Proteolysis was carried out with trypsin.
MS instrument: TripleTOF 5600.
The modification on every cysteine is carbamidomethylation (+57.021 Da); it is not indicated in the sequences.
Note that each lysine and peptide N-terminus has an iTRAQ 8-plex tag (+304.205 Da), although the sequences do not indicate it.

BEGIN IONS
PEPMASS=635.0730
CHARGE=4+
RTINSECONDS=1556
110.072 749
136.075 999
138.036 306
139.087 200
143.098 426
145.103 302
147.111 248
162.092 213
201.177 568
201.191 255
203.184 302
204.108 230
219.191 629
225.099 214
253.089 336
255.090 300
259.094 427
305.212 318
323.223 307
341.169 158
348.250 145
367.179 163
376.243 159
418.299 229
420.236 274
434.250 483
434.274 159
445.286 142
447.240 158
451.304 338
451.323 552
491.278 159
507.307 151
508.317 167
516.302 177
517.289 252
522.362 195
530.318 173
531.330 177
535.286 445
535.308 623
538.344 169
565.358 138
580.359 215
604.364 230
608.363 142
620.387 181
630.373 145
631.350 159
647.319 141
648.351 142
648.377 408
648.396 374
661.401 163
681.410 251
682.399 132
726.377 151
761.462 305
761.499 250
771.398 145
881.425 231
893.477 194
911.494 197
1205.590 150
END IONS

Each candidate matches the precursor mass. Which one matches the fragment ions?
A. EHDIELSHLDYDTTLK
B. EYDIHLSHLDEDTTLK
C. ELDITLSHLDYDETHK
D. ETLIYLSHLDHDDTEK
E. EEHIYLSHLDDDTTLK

D, that is, ETLIYLSHLDHDDTEK. For the b and y ions, the match counts are 2 for A, 2 for B, 2 for C, 9 for D and 3 for E.

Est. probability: 99%
Assignments: 136.08 [imm(Y)], 110.07 [imm(H)], 535.31 [b2], 451.32 [y1], 434.25 [b1], 648.40 [b3], 305.21 [whole tag], 761.46 [b4], 517.29 [b2-H2O], 681.41 [y3], 580.36 [y2], 911.49 [y5], 893.48 [y5-H2O], 620.39 [a3], 631.35 [b8++], 447.24 [y5-H2O++], 507.31 [a2], 630.37 [b3-H2O]